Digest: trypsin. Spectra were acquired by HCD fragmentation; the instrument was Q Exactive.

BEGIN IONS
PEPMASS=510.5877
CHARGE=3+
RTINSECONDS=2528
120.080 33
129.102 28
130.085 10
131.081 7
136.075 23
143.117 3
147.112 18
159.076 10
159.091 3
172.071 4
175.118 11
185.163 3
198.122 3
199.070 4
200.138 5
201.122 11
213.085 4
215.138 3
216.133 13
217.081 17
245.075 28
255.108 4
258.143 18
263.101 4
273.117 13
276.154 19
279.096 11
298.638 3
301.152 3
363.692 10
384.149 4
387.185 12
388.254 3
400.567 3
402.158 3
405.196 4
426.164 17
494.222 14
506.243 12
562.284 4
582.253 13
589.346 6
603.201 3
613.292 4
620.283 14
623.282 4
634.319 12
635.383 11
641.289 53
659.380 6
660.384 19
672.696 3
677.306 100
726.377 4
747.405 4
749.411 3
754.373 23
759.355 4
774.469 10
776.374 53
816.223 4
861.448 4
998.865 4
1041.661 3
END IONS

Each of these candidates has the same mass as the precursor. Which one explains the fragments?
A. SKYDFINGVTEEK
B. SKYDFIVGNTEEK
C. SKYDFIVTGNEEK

Option B: SKYDFIVGNTEEK.

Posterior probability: 0.99
Explained peaks: 677.306 is y6; 641.289 is b5; 776.374 is y7; 120.080 is imm F; 129.102 is y1-H2O; 754.373 is b6; 136.075 is imm Y; 276.154 is y2; 147.112 is y1; 258.143 is y2-H2O; 426.164 is internal YDF; 620.283 is y5; 494.222 is b4; 216.133 is b2; 506.243 is y4; 387.185 is y3-H2O; 279.096 is internal YD; 130.085 is y1-NH3; 613.292 is a5; 726.377 is a6; 405.196 is y3; 172.071 is internal GN; 263.101 is internal DF; 623.282 is b5-H2O; 402.158 is internal GNTE; 198.122 is b2-H2O
Likely also present: SANIDMAGLK (2+), giving 159.076 is b2; 273.117 is b3; 388.254 is y4; 634.319 is y6; 747.405 is y7; 861.448 is y8